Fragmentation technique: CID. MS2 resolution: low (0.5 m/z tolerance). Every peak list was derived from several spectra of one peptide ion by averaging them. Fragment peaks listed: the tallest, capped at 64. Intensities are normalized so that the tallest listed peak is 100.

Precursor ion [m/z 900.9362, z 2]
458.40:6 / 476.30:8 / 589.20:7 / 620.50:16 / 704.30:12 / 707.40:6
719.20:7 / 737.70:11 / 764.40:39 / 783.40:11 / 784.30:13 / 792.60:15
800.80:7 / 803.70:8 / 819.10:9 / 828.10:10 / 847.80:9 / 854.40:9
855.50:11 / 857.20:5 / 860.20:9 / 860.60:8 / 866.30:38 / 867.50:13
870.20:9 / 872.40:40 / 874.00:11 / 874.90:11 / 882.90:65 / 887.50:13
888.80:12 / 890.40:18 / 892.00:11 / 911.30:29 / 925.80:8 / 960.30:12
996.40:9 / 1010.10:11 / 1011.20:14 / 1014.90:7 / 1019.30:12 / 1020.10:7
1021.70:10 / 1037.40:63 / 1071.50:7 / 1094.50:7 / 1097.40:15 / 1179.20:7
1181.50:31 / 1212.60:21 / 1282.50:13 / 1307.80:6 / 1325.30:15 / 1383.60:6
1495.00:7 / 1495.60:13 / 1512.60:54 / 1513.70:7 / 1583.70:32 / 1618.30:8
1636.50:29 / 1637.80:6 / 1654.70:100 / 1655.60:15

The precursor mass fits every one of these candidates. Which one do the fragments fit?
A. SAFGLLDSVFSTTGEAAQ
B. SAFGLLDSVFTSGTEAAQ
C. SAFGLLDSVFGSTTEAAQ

Option C, SAFGLLDSVFGSTTEAAQ. Compare the matched b and y ions: 16 for A, 17 for B and 21 for C.

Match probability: 99%
Marked peaks: 476.30 [b5], 589.20 [b6], 704.30 [b7], 707.40 [y7], 764.40 [y8], 872.40 [b9-H2O], 890.40 [b9], 892.00 [precursor-H2O 2+], 911.30 [y9], 1037.40 [b10], 1094.50 [b11], 1097.40 [y11], 1181.50 [b12], 1282.50 [b13], 1383.60 [b14], 1495.60 [y15], 1512.60 [b15], 1513.70 [b15 isotope], 1583.70 [b16], 1654.70 [b17], 1655.60 [b17 isotope]